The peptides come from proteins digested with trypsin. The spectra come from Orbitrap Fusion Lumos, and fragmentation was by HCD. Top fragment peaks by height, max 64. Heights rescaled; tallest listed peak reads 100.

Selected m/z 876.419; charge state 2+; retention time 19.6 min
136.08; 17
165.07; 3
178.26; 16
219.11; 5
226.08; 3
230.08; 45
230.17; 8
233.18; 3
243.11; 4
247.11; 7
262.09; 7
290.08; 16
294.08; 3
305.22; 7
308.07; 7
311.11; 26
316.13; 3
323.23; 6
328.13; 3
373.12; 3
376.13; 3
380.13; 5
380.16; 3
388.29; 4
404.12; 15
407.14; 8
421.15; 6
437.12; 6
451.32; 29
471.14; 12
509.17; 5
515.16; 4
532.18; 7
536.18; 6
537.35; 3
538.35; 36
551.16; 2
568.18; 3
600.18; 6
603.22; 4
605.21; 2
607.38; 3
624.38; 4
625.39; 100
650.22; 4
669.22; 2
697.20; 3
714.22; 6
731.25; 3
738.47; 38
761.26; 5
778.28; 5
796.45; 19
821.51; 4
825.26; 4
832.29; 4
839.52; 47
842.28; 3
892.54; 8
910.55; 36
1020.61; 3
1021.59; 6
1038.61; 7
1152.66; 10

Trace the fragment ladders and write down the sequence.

Precursor: m/z 876.419; charge: 2+; neutral mass: 1750.823 Da.

Start at 19.018 (water plus a proton) and follow the y series from the C-terminus:
y1 451.32: +432.30 = K(+304.21)
y2 538.35: +87.03 = S
y3 625.39: +87.04 = S
y4 738.47: +113.08 = L/I
y5 839.52: +101.05 = T
y6 910.55: +71.03 = A
y7 1038.61: +128.06 = Q
y8 1152.66: +114.05 = N
Last y ion to MH+: 599.17 = an open gap

The b series goes from the N-terminus, and its starting value is a proton (1.007):
b2 311.11: +310.10 = possibly M(+15.99) + Y
b3 471.14: +160.03 = C(+57.02)
b4 600.18: +129.04 = E
b5 714.22: +114.04 = N
b6 842.28: +128.06 = Q

Sequence with mass gaps: [310.10]C(+57.02)ENQATLSSK(+304.21). I and L are not distinguished.

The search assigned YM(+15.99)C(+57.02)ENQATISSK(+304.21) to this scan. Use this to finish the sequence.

The gap of 310.10 is YM(+15.99), calculated 310.099.
Its calculated mass is 1750.819 Da, and the precursor gives 1750.823.

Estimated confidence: confident
Peaks accounted for: 136.08 (immonium Y) | 243.11 (internal NQ) | 247.11 (b2-CH4SO) | 262.09 (internal C(+57.02)E-CO) | 290.08 (internal C(+57.02)E) | 305.22 (cleaved tag) | 308.07 (internal M(+15.99)C(+57.02)) | 311.11 (b2) | 404.12 (internal C(+57.02)EN) | 407.14 (b3-CH4SO) | 437.12 (internal M(+15.99)C(+57.02)E) | 451.32 (y1) | 471.14 (b3) | 532.18 (internal C(+57.02)ENQ) | 536.18 (b4-CH4SO) | 538.35 (y2) | 551.16 (internal M(+15.99)C(+57.02)EN) | 600.18 (b4) | 607.38 (y3-H2O) | 625.39 (y3) | 650.22 (b5-CH4SO) | 697.20 (b5-NH3) | 714.22 (b5) | 738.47 (y4) | 778.28 (b6-CH4SO) | 821.51 (y5-H2O) | 825.26 (b6-NH3) | 839.52 (y5) | 842.28 (b6) | 892.54 (y6-H2O) | 910.55 (y6) | 1020.61 (y7-H2O) | 1021.59 (y7-NH3) | 1038.61 (y7) | 1152.66 (y8)